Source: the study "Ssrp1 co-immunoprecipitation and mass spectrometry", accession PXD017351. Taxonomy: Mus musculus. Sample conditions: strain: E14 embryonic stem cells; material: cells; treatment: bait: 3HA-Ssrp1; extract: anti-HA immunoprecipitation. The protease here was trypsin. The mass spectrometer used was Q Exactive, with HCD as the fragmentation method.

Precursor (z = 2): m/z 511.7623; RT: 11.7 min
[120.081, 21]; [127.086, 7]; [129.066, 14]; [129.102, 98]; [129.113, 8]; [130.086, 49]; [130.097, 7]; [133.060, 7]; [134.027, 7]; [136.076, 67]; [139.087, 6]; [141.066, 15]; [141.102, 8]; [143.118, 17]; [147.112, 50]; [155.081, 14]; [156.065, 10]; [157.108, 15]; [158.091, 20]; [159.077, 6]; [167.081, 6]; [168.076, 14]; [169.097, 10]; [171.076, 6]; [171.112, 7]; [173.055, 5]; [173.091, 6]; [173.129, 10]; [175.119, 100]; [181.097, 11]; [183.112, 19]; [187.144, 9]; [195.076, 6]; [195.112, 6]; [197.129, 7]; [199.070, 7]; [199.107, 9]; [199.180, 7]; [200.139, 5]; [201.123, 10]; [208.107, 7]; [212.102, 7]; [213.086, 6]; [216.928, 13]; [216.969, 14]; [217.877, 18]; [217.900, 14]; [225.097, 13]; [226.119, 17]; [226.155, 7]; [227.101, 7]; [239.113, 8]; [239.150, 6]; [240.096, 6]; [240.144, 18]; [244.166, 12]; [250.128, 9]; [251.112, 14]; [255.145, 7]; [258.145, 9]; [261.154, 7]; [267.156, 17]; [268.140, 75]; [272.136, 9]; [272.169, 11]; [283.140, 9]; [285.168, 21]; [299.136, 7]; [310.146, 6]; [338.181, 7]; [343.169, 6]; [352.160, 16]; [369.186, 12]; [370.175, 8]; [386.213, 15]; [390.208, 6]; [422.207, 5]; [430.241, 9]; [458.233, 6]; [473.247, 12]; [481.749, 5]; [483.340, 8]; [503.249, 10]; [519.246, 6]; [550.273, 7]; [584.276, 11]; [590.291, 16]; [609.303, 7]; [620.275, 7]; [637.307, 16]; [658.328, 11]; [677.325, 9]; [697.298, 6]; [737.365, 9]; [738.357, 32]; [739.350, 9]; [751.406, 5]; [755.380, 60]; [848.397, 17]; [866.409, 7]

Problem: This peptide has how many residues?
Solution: Residue count: 8.

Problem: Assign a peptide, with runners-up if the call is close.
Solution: RQTSMFPR (prob. 99%)

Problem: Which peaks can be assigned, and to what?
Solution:
- Imm-F, 120.08
- a1, 129.11
- y1-H2O, 157.11
- y1-NH3, 158.09
- y1, 175.12
- y2-NH3, 255.15
- b2-H2O, 267.16
- b2-NH3, 268.14
- y2, 272.17
- b2, 285.17
- b3-NH3, 369.19
- b3, 386.21
- b4, 473.25
- precursor-NH3^2+, 503.25
- y4, 550.27
- y5-NH3, 620.28
- y5, 637.31
- y6, 738.36
- b7, 848.40
- y7, 866.41

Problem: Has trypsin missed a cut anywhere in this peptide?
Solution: 1 in total, after R1.

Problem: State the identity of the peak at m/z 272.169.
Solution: That's y2 at m/z 272.169, in other words the last 2 residues (PR), charge 1+.

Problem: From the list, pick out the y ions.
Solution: y1, y2, y4, y5, y6 and y7.